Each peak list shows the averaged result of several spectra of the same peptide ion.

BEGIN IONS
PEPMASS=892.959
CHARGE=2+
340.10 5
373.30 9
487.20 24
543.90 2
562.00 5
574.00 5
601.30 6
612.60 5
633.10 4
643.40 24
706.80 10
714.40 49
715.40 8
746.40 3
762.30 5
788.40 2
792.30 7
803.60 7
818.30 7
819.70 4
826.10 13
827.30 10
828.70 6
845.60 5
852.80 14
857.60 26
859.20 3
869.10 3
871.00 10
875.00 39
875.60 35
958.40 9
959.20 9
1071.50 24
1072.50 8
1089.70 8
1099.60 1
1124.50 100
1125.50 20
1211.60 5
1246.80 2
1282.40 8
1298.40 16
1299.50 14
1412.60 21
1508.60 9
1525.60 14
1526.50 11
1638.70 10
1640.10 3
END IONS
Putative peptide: C(+39.99)TIESSPEALNNIILK 0.99
Modified residues: cyclised carbamidomethylation on C1
Calculated monoisotopic mass: 1783.9026 Da
Intensity explained: 60%
Bonds covered: 8 of 15
From protein: L-type lectin-like domain-containing protein C4F6.05c (SPBC4F6.05c, O42707)
Order taken from the database: C1-E4, P7-A9, N11-I13
Marked peaks: 373.30 is y(3), 714.40 is y(6), 1124.50 is y(10), 1211.60 is y(11), 1298.40 is y(12), 487.20 is b(4), 574.00 is b(5), 958.40 is b(9), 1071.50 is b(10), 1412.60 is b(13), 1525.60 is b(14), 1638.70 is b(15), 340.10 is b(3)-H2O, 643.40 is b(6)-H2O, 869.10 is b(8)-H2O, 1282.40 is b(12)-NH3, 1508.60 is b(14)-NH3, 633.10 is a(6), 859.20 is a(8), 715.40 is y(6) iso1, 1072.50 is b(10) iso1, 1125.50 is y(10) iso1, 1526.50 is b(14) iso1

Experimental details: The origin of the sample is Schizosaccharomyces pombe. Fragmentation used: CID. MS2 resolution: low (0.5 m/z tolerance).